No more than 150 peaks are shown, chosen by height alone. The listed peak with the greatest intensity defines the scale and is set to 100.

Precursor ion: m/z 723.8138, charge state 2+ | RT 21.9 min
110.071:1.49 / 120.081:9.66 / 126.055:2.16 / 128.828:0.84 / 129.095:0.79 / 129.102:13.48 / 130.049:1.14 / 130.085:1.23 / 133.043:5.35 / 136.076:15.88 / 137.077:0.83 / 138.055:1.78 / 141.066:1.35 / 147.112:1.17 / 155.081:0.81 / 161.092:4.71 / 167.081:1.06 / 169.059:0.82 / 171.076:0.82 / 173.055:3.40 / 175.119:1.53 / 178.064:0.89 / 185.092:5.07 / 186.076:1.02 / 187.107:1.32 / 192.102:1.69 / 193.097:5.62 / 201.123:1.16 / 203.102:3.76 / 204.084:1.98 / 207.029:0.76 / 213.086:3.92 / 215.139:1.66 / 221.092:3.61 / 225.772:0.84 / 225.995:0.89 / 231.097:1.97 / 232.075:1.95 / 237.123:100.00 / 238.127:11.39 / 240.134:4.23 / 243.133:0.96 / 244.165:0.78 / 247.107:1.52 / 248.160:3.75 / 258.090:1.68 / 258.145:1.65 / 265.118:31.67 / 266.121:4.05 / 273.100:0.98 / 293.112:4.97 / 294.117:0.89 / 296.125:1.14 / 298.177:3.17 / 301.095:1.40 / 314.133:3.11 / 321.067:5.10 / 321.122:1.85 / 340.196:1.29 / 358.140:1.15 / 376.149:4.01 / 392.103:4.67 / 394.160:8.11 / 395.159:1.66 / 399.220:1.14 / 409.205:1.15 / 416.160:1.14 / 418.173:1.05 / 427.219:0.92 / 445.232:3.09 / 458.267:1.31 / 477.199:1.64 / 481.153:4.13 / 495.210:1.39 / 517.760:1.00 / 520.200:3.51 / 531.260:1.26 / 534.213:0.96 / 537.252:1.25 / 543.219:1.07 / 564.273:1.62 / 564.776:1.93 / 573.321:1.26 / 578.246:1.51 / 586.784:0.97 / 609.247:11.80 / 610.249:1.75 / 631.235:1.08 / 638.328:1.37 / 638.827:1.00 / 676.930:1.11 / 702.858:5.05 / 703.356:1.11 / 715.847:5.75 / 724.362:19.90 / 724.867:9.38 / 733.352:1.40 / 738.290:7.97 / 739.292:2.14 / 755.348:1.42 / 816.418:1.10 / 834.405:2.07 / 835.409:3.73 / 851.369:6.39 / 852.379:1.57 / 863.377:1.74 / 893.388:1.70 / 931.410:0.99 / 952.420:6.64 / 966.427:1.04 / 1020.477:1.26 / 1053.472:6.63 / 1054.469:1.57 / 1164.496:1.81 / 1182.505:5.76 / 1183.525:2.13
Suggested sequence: TYETTLEKC(cam)C(cam)AA (firm)
Modifications: carbamidomethylation on C9 and carbamidomethylation on C10
Elemental formula: C59H95N15O23S2
Theoretical neutral mass: 1445.6167 Da
Precursor mass error: -2.5 ppm
Protein: Albumin (ALB, P02768)
Organism: Homo sapiens
Measured neutral mass: 1445.613 Da
Order not shown by the fragments: T1-Y2
Peak identities:
ion	m/z
Imm-C(cam)	133.043
Imm-Y	136.076
Imm-Y isotope	137.077
y2	161.092
TT-H2O internal	185.092
TT internal	203.102
ET-H2O internal	213.086
TL internal	215.139
ET internal	231.097
C(cam)A internal	232.075
a2	237.123
a2 isotope	238.127
EK-H2O internal	240.134
LE internal	243.133
b2-H2O	247.107
EK internal	258.145
b2	265.118
b2 isotope	266.121
YE internal	293.112
YE internal isotope	294.117
C(cam)C(cam) internal	321.067
y3	321.122
b3-H2O	376.149
C(cam)C(cam)A internal	392.103
b3	394.160
EKC(cam) internal	418.173
ETTL internal	445.232
b4-H2O	477.199
y4	481.153
b4	495.210
KC(cam)C(cam)A internal	520.200
LEKC(cam) internal	531.260
b5-H2O	578.246
y5	609.247
y5 isotope	610.249
y6	738.290
y6 isotope	739.292
y7	851.369
y7 isotope	852.379
y8	952.420
y9	1053.472
y9 isotope	1054.469
y10-H2O	1164.496
y10	1182.505

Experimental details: Sample source (organism): Homo sapiens. Sample conditions: material: urine; clinical group: healthy; extract: protein fraction (ultrafiltration retentate, digested); fraction: fraction 3-5; method: LC-MS/MS, Q Exactive. Fragmentation method: HCD.